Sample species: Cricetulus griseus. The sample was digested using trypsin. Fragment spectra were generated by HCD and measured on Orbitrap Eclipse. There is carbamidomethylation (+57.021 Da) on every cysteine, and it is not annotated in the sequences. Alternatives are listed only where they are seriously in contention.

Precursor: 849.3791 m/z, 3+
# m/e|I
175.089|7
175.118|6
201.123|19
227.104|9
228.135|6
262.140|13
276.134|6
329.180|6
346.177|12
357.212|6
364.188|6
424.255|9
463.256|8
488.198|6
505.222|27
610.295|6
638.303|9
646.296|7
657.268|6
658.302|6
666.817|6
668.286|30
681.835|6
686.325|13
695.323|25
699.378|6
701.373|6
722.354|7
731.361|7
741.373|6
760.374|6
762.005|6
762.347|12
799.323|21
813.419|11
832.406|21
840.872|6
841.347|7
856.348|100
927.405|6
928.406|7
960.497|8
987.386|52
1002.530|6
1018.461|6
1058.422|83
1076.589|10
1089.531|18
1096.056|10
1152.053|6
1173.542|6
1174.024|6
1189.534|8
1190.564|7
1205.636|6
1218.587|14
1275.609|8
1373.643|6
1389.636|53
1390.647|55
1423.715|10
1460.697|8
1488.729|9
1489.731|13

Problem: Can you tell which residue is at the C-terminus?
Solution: Lysine, K.

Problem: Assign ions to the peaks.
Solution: 262.140 [y2 +DK] | 505.222 [y4 +NE] | 668.286 [y5 +Y] | 799.323 [y6 +M] | 856.348 [y7 +G] | 987.386 [y8 +M] | 1058.422 [y9 +A] | 201.123 [b2 +VT] | 364.188 [b3 +Y] | 463.256 [b4 +V] | 699.378 [b6 +VH] | 813.419 [b7 +N] | 960.497 [b8 +F] | 1089.531 [b9 +E] | 1218.587 [b10 +E] | 1275.609 [b11 +G] | 638.303 [b11++] | 666.817 [b12++ +G] | 1389.636 [b13 +G] | 695.323 [b13++] | 1488.729 [b14 +V] | 488.198 [y4-NH3] | 346.177 [b3-H2O] | 658.302 [b12-NH3++] | 686.325 [b13-H2O++] | 228.135 [int GVA] | 1390.647 [b13 isotope] | 1489.731 [b14 isotope]

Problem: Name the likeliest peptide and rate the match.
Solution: VTYVVHNFEEGGGVAMGMYNEDK
Confidence in the match: 99%